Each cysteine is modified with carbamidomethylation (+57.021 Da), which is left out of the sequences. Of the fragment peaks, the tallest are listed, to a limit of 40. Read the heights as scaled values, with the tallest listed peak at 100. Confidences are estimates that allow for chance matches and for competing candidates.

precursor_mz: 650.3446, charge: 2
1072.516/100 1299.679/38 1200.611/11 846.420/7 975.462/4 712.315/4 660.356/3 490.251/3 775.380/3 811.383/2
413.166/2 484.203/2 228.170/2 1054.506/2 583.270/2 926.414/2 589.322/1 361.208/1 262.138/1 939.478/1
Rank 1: VKPEADAVEVDK, probability 99%
Molecular formula: C56H94N14O21; Share of listed intensity explained: 96%; Protein's organism: Caulobacter vibrioides; Order not fixed by the main ion series: D11-K12
What each peak is:
b2	228.170
y2	262.138
y3	361.208
internal-PEAD	413.166
internal-PEADA	484.203
y4	490.251
internal-PEADAV	583.270
y5	589.322
y6	660.356
y7	775.380
y8	846.420
b9	939.478
y9	975.462
y10-H2O	1054.506
y10	1072.516
y11	1200.611
p	1299.679

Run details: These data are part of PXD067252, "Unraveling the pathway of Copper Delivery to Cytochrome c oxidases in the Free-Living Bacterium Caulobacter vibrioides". In terms of species, the sample is from Caulobacter vibrioides NA1000. Sample conditions: strain: NA1000; material: whole cells. For digestion, trypsin was used. The data come from timsTOF Pro.